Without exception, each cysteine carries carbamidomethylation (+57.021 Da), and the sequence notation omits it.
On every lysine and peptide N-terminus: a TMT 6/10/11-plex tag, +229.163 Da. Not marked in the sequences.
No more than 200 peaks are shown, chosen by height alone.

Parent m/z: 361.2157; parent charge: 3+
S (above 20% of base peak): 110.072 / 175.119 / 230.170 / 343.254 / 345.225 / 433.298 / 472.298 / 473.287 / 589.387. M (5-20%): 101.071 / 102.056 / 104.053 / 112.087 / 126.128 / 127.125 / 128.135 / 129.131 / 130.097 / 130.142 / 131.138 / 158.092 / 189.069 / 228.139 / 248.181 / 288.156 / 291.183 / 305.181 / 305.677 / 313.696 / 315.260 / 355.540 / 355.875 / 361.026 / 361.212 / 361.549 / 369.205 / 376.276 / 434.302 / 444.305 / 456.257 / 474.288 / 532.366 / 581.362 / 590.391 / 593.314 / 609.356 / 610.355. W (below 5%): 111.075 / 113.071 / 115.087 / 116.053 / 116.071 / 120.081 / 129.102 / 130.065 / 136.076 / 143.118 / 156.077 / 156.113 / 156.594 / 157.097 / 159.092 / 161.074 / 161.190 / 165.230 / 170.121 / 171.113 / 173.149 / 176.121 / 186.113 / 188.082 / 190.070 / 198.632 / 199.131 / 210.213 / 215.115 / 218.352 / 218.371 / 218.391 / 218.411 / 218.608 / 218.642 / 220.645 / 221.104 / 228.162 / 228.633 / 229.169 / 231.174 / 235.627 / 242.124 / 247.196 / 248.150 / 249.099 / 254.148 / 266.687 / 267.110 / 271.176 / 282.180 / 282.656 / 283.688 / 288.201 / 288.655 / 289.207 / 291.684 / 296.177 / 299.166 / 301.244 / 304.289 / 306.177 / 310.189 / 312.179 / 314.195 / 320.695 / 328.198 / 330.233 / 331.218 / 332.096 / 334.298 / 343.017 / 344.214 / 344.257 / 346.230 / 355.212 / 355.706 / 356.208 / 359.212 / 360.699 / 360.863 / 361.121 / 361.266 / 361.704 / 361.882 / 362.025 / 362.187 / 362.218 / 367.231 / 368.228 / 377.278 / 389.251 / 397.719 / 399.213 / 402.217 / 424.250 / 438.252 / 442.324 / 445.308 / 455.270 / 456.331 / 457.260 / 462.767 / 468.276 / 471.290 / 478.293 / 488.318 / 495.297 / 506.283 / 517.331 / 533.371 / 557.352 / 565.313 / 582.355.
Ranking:
1. LEHQGIR [confident]
Elemental formula: C44[13C]4H81N14[15N]O13
Calculated mass: 1080.6243 Da
Mass error: +0.9 ppm
Share of listed intensity explained: 60%
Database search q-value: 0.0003
Stretches of unproven order: none
Ion assignments: 101.071 is imm Q, 102.056 is imm E, 110.072 is imm H, 111.075 is imm H iso1, 112.087 is imm R-NH3, 126.128 is reporter, 127.125 is reporter, 128.135 is reporter, 129.131 is reporter, 130.142 is reporter, 131.138 is reporter, 143.118 is internal GI-CO, 158.092 is y1-NH3, 171.113 is internal GI, 175.119 is y1, 176.121 is y1 iso1, 228.633 is y4-NH3^2, 230.170 is whole tag, 231.174 is whole tag iso1, 249.099 is internal EH-H2O, 267.110 is internal EH, 271.176 is y2-NH3, 288.201 is y2, 289.207 is y2 iso1, 296.177 is b3-H2O^2, 305.181 is b3^2, 305.677 is y5^2, 306.177 is y5^2 iso1, 315.260 is a1, 328.198 is y3-NH3, 343.254 is b1, 344.257 is b1 iso1, 345.225 is y3, 346.230 is y3 iso1, 355.212 is p-H2O^3, 355.540 is p-NH3^3, 355.875 is p-NH3^3 iso1, 356.208 is p-NH3^3 iso2, 397.719 is b5^2, 444.305 is a2, 445.308 is a2 iso1, 455.270 is y4-H2O, 456.257 is y4-NH3, 457.260 is y4-NH3 iso1, 472.298 is b2, 473.287 is y4, 474.288 is y4 iso1, 581.362 is a3, 593.314 is y5-NH3, 609.356 is b3, 610.355 is b3 iso1

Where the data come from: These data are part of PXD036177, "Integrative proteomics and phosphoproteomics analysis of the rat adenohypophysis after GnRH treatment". Taxon: Rattus norvegicus. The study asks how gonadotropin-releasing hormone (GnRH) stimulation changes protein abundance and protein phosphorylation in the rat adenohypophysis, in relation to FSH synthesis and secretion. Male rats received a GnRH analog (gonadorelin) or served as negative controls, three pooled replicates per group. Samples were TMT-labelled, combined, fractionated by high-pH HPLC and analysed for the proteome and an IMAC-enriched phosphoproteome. The sample: material: adenohypophysis; multiplexed conditions: negative control and GnRH (gonadorelin) treated. Cleaved with trypsin. The instrument in this experiment was Q Exactive HF; ions were fragmented by HCD.